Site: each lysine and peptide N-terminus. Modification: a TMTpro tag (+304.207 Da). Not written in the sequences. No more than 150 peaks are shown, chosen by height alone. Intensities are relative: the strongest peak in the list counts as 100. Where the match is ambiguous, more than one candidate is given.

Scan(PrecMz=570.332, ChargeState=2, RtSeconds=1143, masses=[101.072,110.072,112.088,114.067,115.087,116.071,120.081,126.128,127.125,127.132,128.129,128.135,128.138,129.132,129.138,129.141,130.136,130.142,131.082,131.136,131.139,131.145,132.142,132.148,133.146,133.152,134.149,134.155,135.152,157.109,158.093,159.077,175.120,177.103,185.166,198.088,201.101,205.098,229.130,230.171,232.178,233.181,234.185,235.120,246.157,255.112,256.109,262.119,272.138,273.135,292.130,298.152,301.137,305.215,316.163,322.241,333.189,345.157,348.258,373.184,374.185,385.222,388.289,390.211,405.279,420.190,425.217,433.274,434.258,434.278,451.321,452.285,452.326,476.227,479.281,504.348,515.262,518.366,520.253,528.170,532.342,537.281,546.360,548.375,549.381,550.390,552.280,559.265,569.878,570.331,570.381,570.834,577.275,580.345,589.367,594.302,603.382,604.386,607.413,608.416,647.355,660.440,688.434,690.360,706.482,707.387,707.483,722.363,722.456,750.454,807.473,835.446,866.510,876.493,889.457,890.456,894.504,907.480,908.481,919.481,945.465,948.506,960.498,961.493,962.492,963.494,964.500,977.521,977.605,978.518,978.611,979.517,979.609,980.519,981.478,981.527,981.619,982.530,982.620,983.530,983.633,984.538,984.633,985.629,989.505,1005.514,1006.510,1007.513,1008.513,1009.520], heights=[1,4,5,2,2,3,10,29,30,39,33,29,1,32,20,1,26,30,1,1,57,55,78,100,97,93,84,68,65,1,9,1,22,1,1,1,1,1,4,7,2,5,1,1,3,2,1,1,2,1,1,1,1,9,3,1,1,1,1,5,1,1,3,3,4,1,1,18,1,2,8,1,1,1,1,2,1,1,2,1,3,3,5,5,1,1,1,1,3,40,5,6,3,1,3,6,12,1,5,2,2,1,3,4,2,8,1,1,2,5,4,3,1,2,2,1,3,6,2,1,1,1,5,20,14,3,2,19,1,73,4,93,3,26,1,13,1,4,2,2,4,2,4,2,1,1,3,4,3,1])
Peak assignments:
reporter 132.15
reporter 133.15
reporter 133.15
reporter 134.15
reporter 132.14
reporter 134.16
reporter 135.15
reporter 131.14
reporter 131.15
precursor^2 570.33
reporter 127.13
reporter 128.13
reporter 129.13
reporter 127.13
reporter 130.14
reporter 126.13
reporter 128.14
reporter 130.14
y1 175.12
reporter 129.14
b1 433.27
b3 603.38
immonium F 120.08
y1-17 158.09
intact tag 305.22
y7 707.39
precursor^2 13C 570.83
y6 594.30
immonium R-17 112.09
y4-17 373.18
b4 750.45
b2 546.36
a1 405.28
b5 807.47
y2-17 229.13
y7-17 690.36
y4 390.21
y6-17 577.28
y5 537.28
y2 246.16
y3-17 316.16
b6 894.50
b1 13C 434.28
a4 722.46
y5-17 520.25
b6-18 876.49
reporter 131.14
a6 866.51
y1-18 157.11
y3 333.19
immonium Q 101.07
a2 518.37
y4-17 13C 374.19
reporter 129.14
int(FGS) 292.13
reporter 128.14
b3 13C 604.39
int(GFG) 262.12
Potential peptides:
1. QLGFGSAR	0.99
Modified residues: only the fixed ones
Molecular formula: C44[13C]7H83N13[15N]2O14
Monoisotopic mass: 1138.6419 Da
Intensity explained: 73%
Cleavages seen: 7 of 7
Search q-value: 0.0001
Organism: Mus musculus
Residues whose order the peaks leave open: none

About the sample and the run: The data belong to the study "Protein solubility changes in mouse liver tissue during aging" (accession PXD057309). Sample from Mus musculus. The sample: run type: fraction series; material: liver; fraction: 48. The peptides result from digestion with trypsin. Mass spectrometer: Orbitrap Exploris 480. Fragmentation method: HCD.